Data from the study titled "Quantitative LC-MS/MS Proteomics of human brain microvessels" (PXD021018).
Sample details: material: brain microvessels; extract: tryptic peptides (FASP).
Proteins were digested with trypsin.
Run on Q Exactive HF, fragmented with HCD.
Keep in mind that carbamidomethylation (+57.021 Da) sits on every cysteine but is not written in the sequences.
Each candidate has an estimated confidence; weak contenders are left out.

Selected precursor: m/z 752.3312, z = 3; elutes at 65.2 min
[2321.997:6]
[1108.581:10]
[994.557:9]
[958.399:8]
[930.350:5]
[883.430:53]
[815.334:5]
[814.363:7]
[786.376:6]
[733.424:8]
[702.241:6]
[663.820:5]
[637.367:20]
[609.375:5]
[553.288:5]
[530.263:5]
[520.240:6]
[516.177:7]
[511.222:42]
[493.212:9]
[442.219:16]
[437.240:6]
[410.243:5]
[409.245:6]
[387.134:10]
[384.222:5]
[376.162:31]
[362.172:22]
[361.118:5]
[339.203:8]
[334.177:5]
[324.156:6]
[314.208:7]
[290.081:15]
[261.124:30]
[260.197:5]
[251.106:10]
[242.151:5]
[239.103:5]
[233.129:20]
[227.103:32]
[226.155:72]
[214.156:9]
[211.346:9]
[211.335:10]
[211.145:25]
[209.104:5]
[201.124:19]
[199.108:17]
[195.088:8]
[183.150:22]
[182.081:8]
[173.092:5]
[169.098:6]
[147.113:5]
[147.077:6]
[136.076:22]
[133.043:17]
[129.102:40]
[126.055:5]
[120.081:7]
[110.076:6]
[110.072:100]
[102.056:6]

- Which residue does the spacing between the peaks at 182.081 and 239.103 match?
  gap=57.022; residue=glycine (G); residue mass=57.021

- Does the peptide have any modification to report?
  No, none to report.

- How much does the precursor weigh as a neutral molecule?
  Multiplying (m/z − 1.00728) by 3 gives a neutral mass of 2253.972 Da.

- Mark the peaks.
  [(102.056, "immonium E"), (110.072, "immonium H"), (133.043, "immonium C(cam)"), (136.076, "immonium Y"), (182.081, "y1"), (183.150, "a2"), (211.145, "b2"), (239.103, "y2"), (324.156, "int(PPE)"), (361.118, "int(CEA)"), (376.162, "y3"), (387.134, "int(PEC)"), (437.240, "int(PPEI)"), (442.219, "y8++"), (516.177, "int(PECE)"), (702.241, "int(PECEAD)"), (786.376, "y7"), (883.430, "y8"), (930.350, "b8"), (958.399, "y17++"), (1108.581, "y10")]

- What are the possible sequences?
  LPECEADDGCPKPPEIAHGY
Est. probability: 99%

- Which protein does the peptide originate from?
  Haptoglobin (HP, P00738), residues 83 to 102.

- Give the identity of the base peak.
  That peak, m/z 110.072, is immonium H: the immonium ion of histidine.

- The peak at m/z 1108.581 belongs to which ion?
  The annotation at m/z 1108.581 is y10, which stands for the last 10 residues (PKPPEIAHGY), charge 1+.

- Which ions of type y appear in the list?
  y1, y2, y3, y7, y8, y10 and y17.